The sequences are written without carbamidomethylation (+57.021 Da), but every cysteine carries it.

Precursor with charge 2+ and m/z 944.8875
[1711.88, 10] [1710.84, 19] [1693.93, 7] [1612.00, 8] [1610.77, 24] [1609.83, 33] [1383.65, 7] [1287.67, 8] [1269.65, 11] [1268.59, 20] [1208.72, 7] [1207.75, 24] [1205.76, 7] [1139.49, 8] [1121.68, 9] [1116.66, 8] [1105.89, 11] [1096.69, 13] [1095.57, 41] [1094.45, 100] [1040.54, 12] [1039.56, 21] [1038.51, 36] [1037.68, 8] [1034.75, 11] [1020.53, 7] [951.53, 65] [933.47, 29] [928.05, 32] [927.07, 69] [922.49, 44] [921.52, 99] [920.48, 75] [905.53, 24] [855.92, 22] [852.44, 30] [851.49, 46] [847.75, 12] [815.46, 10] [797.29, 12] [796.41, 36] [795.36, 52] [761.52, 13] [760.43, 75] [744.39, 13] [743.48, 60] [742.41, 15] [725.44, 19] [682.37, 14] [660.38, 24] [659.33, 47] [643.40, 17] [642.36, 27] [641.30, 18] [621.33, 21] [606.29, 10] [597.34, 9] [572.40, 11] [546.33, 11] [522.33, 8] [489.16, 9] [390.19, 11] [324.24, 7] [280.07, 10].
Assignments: y2 (280.07), y5 (621.33), y7 (851.49), y9 (1037.68), y10 (1094.45), y11 (1207.75), b5 (682.37), b6 (795.36), b8 (951.53), b9 (1038.51), b10 (1139.49), b11 (1268.59), b14 (1609.83), b15 (1710.84), y8-NH3 (921.52), b8-H2O (933.47), b15-NH3 (1693.93), y8-NH3 isotope (922.49), b9 isotope (1039.56), y10 isotope (1095.57), y11 isotope (1208.72), b11 isotope (1269.65), b14 isotope (1610.77), b15 isotope (1711.88)
Candidates, best first:
1. [Formyl]-DYCSQLGVSTENNLTC (confidence 55%)
2. DYCS[Formyl]QLGVSTENNLTC (confidence 30%)
Observed mass: 1887.760 Da

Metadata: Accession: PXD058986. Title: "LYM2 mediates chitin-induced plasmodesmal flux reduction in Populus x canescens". The sample analysed here came from Populus tremula x Populus alba. Sample details: strain: INRA 717-1B4; material: leaf; extract: chitin bead affinity pull-down, SDS-PAGE gel slice in-gel tryptic digest. Enzyme used for proteolysis: trypsin. Mass spectrometer used: LTQ Orbitrap Velos. MS2 resolution: low (0.5 m/z tolerance).